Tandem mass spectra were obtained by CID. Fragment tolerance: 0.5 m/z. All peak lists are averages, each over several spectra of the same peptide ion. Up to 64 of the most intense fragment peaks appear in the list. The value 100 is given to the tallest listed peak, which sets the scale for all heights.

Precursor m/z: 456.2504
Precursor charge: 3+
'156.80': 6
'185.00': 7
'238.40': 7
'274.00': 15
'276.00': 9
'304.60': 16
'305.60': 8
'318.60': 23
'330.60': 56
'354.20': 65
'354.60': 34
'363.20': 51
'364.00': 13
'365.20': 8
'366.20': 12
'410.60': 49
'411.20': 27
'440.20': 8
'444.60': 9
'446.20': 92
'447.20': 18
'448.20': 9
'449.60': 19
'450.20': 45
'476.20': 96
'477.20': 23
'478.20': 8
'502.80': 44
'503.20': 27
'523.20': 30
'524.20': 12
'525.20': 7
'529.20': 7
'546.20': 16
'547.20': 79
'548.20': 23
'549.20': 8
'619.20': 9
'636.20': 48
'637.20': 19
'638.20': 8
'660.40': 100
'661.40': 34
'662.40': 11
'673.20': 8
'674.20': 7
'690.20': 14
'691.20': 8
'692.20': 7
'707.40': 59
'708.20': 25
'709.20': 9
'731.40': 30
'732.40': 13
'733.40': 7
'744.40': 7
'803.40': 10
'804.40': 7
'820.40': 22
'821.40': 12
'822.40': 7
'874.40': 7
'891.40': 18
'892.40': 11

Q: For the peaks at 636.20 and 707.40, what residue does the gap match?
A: It works out to 71.20, which fits alanine (A) (residue mass 71.04).

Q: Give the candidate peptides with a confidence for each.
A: FFNNLALALSEK
Confidence in the match: 0.99

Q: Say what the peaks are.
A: 276.00 y2, 330.60 y6 2+, 354.20 b6 2+, 363.20 y3, 366.20 y7 2+, 410.60 b7 2+, 446.20 b8 2+, 450.20 prec-H2O 3+, 476.20 y4, 477.20 y4 13C, 502.80 b9 2+, 523.20 b4, 524.20 b4 13C, 529.20 y5-H2O, 546.20 b10 2+, 547.20 y5, 548.20 y5 13C, 636.20 b5, 637.20 b5 13C, 660.40 y6, 661.40 y6 13C, 707.40 b6, 731.40 y7, 732.40 y7 13C, 803.40 b7-NH3, 820.40 b7, 821.40 b7 13C, 874.40 b8-NH3, 891.40 b8, 892.40 b8 13C

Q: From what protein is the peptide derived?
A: Hemoglobin subunit alpha (hbaa1, Q90487), residues 130 to 141.